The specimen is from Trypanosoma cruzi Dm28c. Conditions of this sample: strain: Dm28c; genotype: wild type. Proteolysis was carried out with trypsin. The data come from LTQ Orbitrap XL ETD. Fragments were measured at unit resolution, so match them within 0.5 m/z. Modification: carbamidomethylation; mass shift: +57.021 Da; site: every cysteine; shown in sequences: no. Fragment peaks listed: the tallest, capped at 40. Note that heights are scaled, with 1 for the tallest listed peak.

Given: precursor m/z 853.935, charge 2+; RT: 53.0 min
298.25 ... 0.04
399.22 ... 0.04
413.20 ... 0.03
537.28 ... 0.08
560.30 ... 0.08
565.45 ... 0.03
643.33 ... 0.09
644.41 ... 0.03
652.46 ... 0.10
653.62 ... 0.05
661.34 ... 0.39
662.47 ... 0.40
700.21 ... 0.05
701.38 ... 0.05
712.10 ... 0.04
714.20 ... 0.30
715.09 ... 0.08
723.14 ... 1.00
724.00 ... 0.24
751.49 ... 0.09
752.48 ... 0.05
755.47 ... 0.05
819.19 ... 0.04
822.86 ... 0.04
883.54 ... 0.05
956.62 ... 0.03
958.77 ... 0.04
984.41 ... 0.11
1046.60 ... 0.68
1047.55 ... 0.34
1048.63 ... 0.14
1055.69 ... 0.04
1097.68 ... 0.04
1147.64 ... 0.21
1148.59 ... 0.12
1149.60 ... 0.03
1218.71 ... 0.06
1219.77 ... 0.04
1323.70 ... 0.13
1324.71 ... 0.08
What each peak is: y4 (537.28), y5 +D (652.46), y6 +V (751.49), y9 +PVV (1046.60), y10 +T (1147.64), y11 +A (1218.71), y13++ +PE (723.14), b5 (560.30), b6 +T (661.34), b9 +PVV (956.62), b10 +V (1055.69), y10-H2O++ (565.45), y13-H2O++ (714.20), b6-H2O (643.33), b6-H2O M+1 (644.41), y5 M+1 (653.62), y6 M+1 (752.48), y9 M+1 (1047.55), y10 M+1 (1148.59), y11 M+1 (1219.77)
Peptide: FDPEATPVVVDYQVK (very strong)
Chemical formula: C79H119N17O25
Matched intensity: 69%
Bonds covered: 7 of 14
Source protein: Calpain-like cysteine peptidase (TCDM_09424, V5B5I4)
Position in protein: 807-821
Order not fixed by the main ion series: F1-D2, P3-E4, P7-V9, Y12-K15